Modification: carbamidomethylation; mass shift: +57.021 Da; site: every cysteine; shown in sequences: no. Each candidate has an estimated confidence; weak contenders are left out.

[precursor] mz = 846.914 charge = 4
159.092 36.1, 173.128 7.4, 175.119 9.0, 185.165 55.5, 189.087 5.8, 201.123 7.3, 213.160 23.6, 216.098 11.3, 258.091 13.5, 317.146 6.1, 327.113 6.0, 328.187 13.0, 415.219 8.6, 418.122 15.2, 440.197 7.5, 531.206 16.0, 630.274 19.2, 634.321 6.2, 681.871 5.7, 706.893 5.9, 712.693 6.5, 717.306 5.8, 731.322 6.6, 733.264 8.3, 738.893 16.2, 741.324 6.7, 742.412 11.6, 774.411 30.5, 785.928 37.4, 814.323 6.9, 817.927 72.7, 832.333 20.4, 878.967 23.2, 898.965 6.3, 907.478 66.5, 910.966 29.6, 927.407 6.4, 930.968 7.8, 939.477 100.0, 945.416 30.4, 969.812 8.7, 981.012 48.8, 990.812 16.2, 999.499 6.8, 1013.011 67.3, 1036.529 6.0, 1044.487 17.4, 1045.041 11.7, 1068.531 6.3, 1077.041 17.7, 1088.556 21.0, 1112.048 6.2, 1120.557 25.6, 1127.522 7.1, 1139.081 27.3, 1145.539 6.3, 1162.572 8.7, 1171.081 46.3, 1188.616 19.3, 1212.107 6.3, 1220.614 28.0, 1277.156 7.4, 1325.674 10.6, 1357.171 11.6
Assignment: LVDSPCCIVTSQFGWSANMERIM(+15.99)KAQALR (0.70) / LVDSPCCIVTSQFGWSANM(+15.99)ERIMKAQALR (0.30)
Protein match: Heat shock protein 83 (Hsp83, P02828) | Protein positions: 577-605 | Observed mass: 3383.627 Da
Ion assignments for the first candidate: immonium W at 159.092 | internal-VT-28 at 173.128 | y1 at 175.119 | a2 at 185.165 | internal-TS at 189.087 | internal-VT at 201.123 | b2 at 213.160 | internal-SQ at 216.098 | internal-PC at 258.091 | internal-TSQ at 317.146 | b3 at 328.187 | b4 at 415.219 | internal-PCC at 418.122 | internal-PCCI at 531.206 | internal-PCCIV at 630.274 | y11^2 at 681.871 | y12-64^2 at 706.893 | internal-PCCIVT at 731.322 | y12^2 at 738.893 | y13-64^2 at 742.412 | y13^2 at 774.411 | y14-64^2 at 785.928 | b7-18 at 814.323 | y14^2 at 817.927 | b7 at 832.333 | y15-64^2 at 878.967 | y16-64^2 at 907.478 | y15^2 at 910.966 | b8-18 at 927.407 | y16-17^2 at 930.968 | y16^2 at 939.477 | b8 at 945.416 | y17-64^2 at 981.012 | y25^3 at 990.812 | y17^2 at 1013.011 | b9 at 1044.487 | y18-64^2 at 1045.041 | y18-17^2 at 1068.531 | y18^2 at 1077.041 | y19-64^2 at 1088.556 | y19-17^2 at 1112.048 | y19^2 at 1120.557 | b10-18 at 1127.522 | y20-64^2 at 1139.081 | b10 at 1145.539 | y20-17^2 at 1162.572 | y20^2 at 1171.081 | y21-64^2 at 1188.616 | y21-17^2 at 1212.107 | y21^2 at 1220.614 | y22^2 at 1277.156 | y23^2 at 1357.171

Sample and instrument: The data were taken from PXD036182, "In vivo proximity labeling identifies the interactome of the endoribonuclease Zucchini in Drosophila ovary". Taxonomy: Drosophila melanogaster. Experimental condition: material: ovary; genotype: transgenic Zucchini-TurboID; treatment: bait: Zucchini-TurboID; extract: streptavidin-enriched biotinylated peptides. Protease: trypsin. The fragmentation method was HCD, and the measurements were made on Orbitrap Eclipse.